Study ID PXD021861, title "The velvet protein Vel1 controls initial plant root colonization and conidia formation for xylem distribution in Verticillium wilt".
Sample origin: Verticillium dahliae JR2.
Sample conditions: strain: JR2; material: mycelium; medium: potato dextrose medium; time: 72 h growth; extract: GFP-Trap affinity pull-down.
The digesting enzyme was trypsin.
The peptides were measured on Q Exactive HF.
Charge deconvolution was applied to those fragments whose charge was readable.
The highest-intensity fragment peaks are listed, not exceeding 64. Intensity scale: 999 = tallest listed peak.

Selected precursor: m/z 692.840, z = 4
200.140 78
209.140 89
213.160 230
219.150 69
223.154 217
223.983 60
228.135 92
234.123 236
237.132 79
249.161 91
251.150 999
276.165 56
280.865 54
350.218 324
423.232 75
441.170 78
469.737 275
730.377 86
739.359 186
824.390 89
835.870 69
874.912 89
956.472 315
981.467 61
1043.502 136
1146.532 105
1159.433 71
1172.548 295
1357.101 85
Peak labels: y2 +TR at 276.17, y3 +F at 423.23, y7++ at 469.74, y13++ at 824.39, y14++ +T at 874.91, y16++ +NV at 981.47, b2 +IH at 251.15, b3 +V at 350.22, a2 at 223.15, int VQ-CO at 200.14, int HV-CO at 209.14, int VQ at 228.14, int HV at 237.13
Suggested sequence: IHVQGSNANVTHTINEDERTEFTR
Confidence: 90%
Alternatives: none
Calculated monoisotopic mass: 2767.3274 Da | Intensity explained: 54% | Bonds covered: 8 of 23 | Source protein: Fimbrin (BJF96_g999, A0A2J8DWM2) | Position in protein: 125-148 | Protein's organism: Verticillium dahliae | Residues the ladder does not order: I1-H2, Q4-A8, N9-V10, H12-D17, E18-E21, T23-R24